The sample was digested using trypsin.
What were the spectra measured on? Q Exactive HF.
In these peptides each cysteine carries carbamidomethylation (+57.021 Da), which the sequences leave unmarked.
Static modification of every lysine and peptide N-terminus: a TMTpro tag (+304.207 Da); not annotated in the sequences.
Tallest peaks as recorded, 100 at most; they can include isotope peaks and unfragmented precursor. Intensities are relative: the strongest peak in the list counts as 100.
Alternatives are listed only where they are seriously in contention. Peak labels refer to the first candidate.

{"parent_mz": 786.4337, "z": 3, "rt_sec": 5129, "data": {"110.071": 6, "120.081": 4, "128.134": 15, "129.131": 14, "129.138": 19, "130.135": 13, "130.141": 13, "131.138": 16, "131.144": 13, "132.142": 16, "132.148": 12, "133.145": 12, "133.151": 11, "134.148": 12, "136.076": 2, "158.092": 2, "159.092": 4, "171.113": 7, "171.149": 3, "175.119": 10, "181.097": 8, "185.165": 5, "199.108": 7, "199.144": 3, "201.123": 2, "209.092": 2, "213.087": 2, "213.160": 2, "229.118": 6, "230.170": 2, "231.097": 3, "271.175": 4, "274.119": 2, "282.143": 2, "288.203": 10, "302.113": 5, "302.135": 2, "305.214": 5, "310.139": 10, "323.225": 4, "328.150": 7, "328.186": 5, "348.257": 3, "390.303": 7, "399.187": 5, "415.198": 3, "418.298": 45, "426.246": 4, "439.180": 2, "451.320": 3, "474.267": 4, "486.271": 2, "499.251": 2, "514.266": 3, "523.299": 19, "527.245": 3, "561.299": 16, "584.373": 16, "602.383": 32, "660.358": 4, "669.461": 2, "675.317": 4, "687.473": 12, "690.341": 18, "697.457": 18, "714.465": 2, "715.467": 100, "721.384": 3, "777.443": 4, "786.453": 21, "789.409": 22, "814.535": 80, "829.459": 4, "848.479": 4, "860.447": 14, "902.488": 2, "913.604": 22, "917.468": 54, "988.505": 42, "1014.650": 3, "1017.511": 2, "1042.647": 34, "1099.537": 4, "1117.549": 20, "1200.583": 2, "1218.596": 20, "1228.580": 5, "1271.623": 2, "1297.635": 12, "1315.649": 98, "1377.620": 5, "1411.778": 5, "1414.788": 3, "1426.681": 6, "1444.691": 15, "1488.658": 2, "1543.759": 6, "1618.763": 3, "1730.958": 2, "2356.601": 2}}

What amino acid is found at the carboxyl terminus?
Arginine (R).

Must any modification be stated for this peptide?
No modification to report.

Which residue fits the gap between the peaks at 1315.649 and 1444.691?
The two peaks differ by 129.042; this matches glutamate (E), residue mass 129.043.

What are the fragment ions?
128.134 [tag reporter], 129.131 [tag reporter], 129.138 [tag reporter], 130.135 [tag reporter], 130.141 [tag reporter], 131.138 [tag reporter], 131.144 [tag reporter], 132.142 [tag reporter], 132.148 [tag reporter], 133.145 [tag reporter], 133.151 [tag reporter], 134.148 [tag reporter], 158.092 [y(1)-NH3], 171.113 [int(AV)], 171.149 [int(VV-CO)], 175.119 [y(1)], 181.097 [int(PT-H2O)], 185.165 [int(IV-CO)], 199.108 [int(PT)], 199.144 [int(VV)], 201.123 [int(SI)], 213.087 [int(TE-H2O)], 213.160 [int(IV)], 229.118 [int(VE)], 231.097 [int(TE)], 271.175 [y(2)-NH3], 288.203 [y(2)], 302.135 [int(TEA)], 305.214 [intact tag], 310.139 [int(EPT-H2O)], 328.150 [int(EPT)], 328.186 [int(VVE)], 390.303 [a(1)], 399.187 [int(PTEA)], 418.298 [b(1)], 474.267 [y(4)], 527.245 [int(PTEAGA)], 561.299 [y(5)], 584.373 [b(3)-H2O], 602.383 [b(3)], 687.473 [a(4)], 690.341 [y(6)], 697.457 [b(4)-H2O], 715.467 [b(4)], 789.409 [y(7)], 814.535 [b(5)], 860.447 [y(8)], 913.604 [b(6)], 917.468 [y(9)], 988.505 [y(10)], 1014.650 [a(7)], 1042.647 [b(7)], 1099.537 [y(11)-H2O], 1117.549 [y(11)], 1200.583 [y(12)-H2O], 1218.596 [y(12)], 1297.635 [y(13)-H2O], 1315.649 [y(13)], 1426.681 [y(14)-H2O], 1444.691 [y(14)], 1543.759 [y(15)]

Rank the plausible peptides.
LPSIVVEPTEAGAVESGELR
Match probability: 0.99